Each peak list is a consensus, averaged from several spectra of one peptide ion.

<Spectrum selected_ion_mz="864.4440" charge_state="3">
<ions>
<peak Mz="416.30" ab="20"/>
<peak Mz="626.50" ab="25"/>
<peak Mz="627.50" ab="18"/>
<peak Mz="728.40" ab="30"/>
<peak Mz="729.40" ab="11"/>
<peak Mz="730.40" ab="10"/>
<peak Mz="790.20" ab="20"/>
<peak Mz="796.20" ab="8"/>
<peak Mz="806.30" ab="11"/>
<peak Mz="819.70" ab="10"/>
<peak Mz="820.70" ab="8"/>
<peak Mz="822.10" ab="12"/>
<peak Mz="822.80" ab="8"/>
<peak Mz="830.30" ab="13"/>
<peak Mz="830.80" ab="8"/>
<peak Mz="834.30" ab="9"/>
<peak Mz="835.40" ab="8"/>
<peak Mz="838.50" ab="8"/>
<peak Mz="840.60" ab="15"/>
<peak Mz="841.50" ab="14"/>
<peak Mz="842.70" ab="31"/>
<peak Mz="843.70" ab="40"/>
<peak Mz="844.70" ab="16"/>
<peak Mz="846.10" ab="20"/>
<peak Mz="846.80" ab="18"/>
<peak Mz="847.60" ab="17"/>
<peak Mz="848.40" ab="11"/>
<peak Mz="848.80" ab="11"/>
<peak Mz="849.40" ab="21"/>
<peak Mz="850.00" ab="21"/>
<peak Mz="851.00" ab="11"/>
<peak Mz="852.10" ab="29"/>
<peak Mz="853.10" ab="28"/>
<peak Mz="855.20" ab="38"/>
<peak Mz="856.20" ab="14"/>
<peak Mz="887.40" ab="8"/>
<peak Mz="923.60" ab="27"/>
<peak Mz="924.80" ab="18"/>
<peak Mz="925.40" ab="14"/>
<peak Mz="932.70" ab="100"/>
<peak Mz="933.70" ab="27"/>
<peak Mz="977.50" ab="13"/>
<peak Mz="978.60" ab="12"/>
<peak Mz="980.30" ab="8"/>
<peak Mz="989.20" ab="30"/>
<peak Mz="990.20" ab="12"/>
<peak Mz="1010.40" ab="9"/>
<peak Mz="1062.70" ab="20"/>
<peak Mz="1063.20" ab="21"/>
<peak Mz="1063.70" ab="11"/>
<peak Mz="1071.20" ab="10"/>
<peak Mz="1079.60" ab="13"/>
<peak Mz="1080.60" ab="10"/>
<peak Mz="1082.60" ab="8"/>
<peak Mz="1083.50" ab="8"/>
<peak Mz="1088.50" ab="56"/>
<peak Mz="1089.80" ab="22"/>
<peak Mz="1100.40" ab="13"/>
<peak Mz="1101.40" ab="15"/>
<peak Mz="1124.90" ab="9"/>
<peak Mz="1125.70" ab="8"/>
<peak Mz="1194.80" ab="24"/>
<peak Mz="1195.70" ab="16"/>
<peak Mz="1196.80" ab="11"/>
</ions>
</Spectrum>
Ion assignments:
mz,ion
416.30,y4
887.40,y8
790.20,y15²⁺
840.60,y16²⁺
932.70,y18²⁺
989.20,y19²⁺
1062.70,y20²⁺
728.40,b6
1088.50,b20²⁺
1194.80,b22²⁺
1082.60,a10
729.40,b6+i
Candidate: Q[Gln->pyro-Glu]KEVFLPSTPGLGMHVEVKDPDGK 90%
Formula: C116H183N29O36S; Share of listed intensity explained: 30%; Backbone bonds with an ion: 8 of 23; Residues the ladder does not order: Q1-V4, P7-S8, P10-V16, E17-D20, P21-D22, G23-K24

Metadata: The origin of the sample is Rattus norvegicus. Fragmentation was done with CID. Fragments were measured at unit resolution, so match them within 0.5 m/z.